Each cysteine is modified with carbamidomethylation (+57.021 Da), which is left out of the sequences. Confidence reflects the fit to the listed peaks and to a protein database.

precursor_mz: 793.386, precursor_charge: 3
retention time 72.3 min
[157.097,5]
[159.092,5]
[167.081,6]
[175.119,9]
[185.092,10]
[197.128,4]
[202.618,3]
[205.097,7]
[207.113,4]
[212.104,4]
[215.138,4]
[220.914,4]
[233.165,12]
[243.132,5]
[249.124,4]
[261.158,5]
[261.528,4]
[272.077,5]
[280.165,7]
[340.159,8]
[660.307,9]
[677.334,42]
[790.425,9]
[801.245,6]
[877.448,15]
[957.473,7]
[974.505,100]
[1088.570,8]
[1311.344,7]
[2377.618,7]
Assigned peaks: y(1) = 175.119; y(5) = 677.334; y(6) = 790.425; y(7) = 877.448; y(8) = 974.505; b(2) = 261.158; y(5)-NH3 = 660.307; y(8)-NH3 = 957.473; a(2) = 233.165; int PS-CO = 157.097; int PS-H2O = 167.081; int PS = 185.092; int PN = 212.104; int PNQ = 340.159
Proposed sequence: FISDQDDEEVLIPSLPNQYR, 90%
Modified residues: none; Calculated mass: 2377.1438 Da; Bonds covered: 6 of 19; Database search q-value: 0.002; Species: Madurella mycetomatis; Neutral mass: 2377.136 Da

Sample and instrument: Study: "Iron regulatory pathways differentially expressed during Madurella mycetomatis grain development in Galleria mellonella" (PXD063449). The sample was prepared from Madurella mycetomatis. Recorded for this sample: strain: MM55; material: mycelia; treatment: iron limitation; time: 7 days; medium: iron-deplete yeast nitrogen base with glucose and glutamine, pH 6.5; extract: SDS lysate, FASP tryptic digest. Protein cleavage by trypsin. MS2 spectra: HCD, acquired on Q Exactive.